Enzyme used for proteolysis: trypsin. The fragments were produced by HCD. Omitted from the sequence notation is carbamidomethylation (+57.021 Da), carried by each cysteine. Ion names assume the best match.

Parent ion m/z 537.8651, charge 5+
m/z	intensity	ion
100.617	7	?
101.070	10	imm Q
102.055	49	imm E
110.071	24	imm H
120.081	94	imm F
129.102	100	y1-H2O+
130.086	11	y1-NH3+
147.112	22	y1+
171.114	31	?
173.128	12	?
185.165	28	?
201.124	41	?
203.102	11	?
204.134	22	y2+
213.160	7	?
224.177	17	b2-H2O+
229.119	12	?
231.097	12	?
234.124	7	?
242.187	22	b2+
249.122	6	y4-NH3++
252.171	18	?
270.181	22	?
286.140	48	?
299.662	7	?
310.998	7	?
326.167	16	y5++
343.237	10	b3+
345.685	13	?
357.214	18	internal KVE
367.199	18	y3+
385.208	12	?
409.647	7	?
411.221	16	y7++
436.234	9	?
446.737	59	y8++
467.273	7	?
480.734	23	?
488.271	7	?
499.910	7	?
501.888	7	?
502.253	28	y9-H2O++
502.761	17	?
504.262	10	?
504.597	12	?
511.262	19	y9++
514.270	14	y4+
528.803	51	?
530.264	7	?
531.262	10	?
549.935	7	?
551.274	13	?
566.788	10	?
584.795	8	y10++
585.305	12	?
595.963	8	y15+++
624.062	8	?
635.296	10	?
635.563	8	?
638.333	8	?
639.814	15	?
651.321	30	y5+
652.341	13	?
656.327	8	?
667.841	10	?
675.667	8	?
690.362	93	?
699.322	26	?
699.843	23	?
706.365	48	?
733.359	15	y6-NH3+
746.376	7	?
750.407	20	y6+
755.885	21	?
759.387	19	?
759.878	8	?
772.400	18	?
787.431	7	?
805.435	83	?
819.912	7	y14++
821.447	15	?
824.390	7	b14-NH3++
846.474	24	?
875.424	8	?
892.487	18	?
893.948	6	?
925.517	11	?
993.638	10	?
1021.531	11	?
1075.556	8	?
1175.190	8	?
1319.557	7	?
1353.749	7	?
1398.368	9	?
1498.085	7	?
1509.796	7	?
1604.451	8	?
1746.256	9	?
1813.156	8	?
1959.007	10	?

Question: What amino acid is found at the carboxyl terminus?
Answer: Lysine, written K.

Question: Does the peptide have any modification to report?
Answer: Yes. On the peptide: oxidation on M9.

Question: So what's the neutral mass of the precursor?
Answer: The m/z less the proton mass (1.00728), all multiplied by 5, is 2684.289 Da.

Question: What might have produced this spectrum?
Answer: LKTEGNEQM(+15.99)KVENFEAAVHFYGK - near certain, 99%

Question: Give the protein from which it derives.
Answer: Small glutamine-rich tetratricopeptide repeat-containing protein alpha (SGTA, O43765), residues 94 to 116.

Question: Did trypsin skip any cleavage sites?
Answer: 2 found, after K2 and K10.

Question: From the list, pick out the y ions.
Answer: y1, y2, y3, y4, y5, y6, y7, y8, y9, y10, y14 and y15.